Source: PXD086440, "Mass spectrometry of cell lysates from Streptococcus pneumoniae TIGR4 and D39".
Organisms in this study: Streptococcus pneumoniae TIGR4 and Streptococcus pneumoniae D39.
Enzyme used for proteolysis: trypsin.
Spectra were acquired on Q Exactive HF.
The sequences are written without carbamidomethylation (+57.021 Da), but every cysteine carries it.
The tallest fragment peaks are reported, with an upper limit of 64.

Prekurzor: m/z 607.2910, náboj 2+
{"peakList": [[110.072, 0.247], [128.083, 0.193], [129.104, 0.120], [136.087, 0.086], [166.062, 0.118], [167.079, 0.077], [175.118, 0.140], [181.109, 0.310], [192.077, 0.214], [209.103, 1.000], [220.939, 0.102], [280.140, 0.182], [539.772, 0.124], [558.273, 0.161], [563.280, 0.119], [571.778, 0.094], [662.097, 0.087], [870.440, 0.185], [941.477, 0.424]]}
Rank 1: AHAEM[Oxidation]QNIQR, highly likely
Modifications: oxidation on M5; Molecular formula: C48H80N18O17S; Calculated mass: 1212.5670 Da; Precursor mass error: +0.4 ppm; Matched intensity: 68%; Cleavages seen: 4 of 9; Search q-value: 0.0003; Observed mass: 1212.567 Da; Residues whose order the peaks leave open: E4-Q9
Fragment assignments:
ion	m/z
b2	209.103
y8-CH4SO	941.477
a2	181.109
imm. H	110.072
y7-CH4SO	870.440
b3	280.140
y1	175.118
y9-CH4SO^2	539.772
y9^2	571.778